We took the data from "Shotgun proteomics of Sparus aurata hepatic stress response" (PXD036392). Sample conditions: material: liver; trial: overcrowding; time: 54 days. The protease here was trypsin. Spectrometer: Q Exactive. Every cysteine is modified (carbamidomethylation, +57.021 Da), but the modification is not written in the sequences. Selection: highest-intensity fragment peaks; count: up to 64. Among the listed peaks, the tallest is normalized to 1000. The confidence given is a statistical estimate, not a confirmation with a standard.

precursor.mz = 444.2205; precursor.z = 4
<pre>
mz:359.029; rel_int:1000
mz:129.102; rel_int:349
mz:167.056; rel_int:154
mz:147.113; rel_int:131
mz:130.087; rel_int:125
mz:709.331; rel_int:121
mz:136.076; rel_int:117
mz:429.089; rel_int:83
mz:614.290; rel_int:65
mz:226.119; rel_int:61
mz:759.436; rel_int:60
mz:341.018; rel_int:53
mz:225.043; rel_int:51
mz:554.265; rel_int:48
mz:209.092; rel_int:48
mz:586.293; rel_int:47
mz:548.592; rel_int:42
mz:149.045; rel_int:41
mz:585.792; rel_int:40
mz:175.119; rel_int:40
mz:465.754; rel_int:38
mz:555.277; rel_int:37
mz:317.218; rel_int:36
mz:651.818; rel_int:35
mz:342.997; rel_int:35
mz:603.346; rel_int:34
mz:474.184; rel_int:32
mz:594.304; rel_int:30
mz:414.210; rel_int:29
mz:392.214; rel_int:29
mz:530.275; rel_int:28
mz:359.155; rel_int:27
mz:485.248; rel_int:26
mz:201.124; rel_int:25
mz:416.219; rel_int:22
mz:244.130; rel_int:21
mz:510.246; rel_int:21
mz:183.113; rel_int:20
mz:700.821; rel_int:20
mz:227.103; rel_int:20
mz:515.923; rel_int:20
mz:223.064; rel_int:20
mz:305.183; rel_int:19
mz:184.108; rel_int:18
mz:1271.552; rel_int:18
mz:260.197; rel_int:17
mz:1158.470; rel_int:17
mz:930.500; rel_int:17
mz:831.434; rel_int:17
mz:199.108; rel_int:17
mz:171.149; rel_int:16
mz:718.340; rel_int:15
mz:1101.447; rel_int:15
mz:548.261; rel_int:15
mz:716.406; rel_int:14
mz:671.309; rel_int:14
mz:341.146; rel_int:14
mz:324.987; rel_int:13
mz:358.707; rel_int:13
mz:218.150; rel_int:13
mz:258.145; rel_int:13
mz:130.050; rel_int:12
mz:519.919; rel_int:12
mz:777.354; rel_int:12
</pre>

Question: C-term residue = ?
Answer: Lysine, symbol K.

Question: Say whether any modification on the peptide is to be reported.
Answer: No, none.

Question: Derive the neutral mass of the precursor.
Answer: 1772.853 Da, where the mass equals 4 times (m/z − 1.00728).

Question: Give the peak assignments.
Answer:
mz,ion
129.102,y1-H2O
130.087,y1-NH3
147.113,y1
201.124,a2
260.197,y2
317.218,y3
358.707,y6²⁺
359.155,internal DKD
416.219,y7²⁺
465.754,y8²⁺
474.184,internal DKDD
485.248,internal VDRN
515.923,y13³⁺
530.275,y9²⁺
554.265,y14³⁺
585.792,y10-NH3²⁺
586.293,y10-NH3²⁺ isotope
594.304,y10²⁺
651.818,y11²⁺
700.821,y12-NH3²⁺
709.331,y12²⁺
716.406,y6
831.434,y7
930.500,y8

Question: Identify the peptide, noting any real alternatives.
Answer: IDKDDQEVDRNEGLK
Confidence: very high, 99%

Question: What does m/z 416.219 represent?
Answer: Peak m/z 416.219 -> y7²⁺: the last 7 residues (DRNEGLK), charge 2+.

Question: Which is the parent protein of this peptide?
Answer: small monomeric GTPase (RAB18, A0A671V167), residues 124 to 138.

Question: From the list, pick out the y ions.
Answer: y1, y2, y3, y6, y7, y8, y9, y10, y11, y12, y13 and y14.